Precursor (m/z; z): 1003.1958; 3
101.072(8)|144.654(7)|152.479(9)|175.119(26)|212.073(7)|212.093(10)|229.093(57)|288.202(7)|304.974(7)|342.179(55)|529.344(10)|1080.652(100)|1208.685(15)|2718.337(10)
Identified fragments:
m/z 175.119: y1
m/z 288.202: y2
m/z 529.344: y4
m/z 1080.652: y9
m/z 229.093: b2
m/z 342.179: b3
m/z 101.072: immonium Q
What it could be:
  NNILSQASQAM(ox)LAQANQQPQNVLQLLR | weak
Neutral mass: 3006.566 Da

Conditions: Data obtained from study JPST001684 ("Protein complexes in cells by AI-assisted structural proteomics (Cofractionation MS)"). Organism: Bacillus subtilis subsp. subtilis str. 168. Proteins were proteolysed with trypsin. Mass spectrometer: Q Exactive.